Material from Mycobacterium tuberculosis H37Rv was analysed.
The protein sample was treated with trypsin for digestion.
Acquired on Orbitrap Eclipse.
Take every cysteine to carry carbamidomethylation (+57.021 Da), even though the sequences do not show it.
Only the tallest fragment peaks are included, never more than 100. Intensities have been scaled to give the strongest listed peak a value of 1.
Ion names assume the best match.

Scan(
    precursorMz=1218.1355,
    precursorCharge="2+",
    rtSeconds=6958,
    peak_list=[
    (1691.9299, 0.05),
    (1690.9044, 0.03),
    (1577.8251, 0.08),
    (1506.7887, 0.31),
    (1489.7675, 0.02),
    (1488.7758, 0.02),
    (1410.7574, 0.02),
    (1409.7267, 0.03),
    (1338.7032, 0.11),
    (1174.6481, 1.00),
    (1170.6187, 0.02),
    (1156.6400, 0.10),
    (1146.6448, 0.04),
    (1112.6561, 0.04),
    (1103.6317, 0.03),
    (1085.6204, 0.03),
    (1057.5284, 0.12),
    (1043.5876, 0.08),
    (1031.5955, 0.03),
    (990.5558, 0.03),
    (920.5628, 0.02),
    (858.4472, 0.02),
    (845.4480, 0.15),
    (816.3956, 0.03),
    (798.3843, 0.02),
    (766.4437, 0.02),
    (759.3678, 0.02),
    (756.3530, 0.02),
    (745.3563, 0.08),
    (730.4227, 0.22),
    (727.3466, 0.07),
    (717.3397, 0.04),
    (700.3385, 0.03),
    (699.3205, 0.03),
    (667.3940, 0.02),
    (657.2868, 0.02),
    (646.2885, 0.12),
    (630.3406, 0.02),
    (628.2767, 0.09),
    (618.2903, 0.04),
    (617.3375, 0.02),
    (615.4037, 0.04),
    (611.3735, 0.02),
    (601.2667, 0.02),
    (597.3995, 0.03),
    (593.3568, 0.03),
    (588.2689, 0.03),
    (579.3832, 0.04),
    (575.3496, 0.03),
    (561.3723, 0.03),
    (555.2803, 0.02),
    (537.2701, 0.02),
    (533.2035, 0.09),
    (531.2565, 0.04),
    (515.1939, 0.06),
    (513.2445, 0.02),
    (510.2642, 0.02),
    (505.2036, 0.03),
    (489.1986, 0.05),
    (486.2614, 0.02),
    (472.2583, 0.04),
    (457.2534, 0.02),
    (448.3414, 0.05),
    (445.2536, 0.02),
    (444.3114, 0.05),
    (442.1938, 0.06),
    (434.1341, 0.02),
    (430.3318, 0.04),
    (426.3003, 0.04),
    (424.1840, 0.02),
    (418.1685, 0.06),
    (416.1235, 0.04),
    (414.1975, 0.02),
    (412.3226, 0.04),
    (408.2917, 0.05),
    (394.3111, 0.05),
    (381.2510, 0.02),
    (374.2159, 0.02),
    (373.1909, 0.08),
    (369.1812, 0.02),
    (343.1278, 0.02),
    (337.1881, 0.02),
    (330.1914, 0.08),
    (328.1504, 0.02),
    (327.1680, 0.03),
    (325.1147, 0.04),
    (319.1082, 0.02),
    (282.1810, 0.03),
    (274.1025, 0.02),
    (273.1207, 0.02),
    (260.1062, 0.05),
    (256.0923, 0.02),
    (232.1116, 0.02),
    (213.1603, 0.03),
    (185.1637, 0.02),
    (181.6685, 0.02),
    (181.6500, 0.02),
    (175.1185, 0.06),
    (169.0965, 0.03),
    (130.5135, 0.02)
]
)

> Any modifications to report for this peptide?
No, none.

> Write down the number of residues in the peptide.
24 residues.

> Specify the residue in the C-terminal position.
R (arginine).

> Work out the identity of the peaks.
y15: 1506.7887
y7: 730.4227
y8: 845.4480
b6: 646.2885
y10: 1057.5284
y13: 1338.7032
b5: 533.2035
b6-H2O: 628.2767
y16: 1577.8251
internal CVL: 373.1909
b7: 745.3563
b7-H2O: 727.3466
b5-H2O: 515.1939
y1: 175.1185
b4-H2O: 416.1235
a6: 618.2903
internal CVLV: 472.2583
y17: 1690.9044
y14: 1409.7267
internal IAP: 282.1810
internal VIAP: 381.2510
b4: 434.1341
b3-H2O: 256.0923
internal APAP: 337.1881
internal GTC: 319.1082
y11: 1170.6187
b8: 858.4472
y3: 374.2159
y4: 445.2536
y15-NH3: 1489.7675
y15-H2O: 1488.7758
b3: 274.1025
y6: 617.3375

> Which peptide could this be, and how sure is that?
DGTCVLVIAPAPALPDDLATAAQR
Certainty: very high, 99%

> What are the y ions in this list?
y1, y3, y4, y6, y7, y8, y10, y11, y13, y14, y15, y16 and y17.

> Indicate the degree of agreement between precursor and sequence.
Against the calculated m/z of 1218.1336, the error is +1.6 ppm.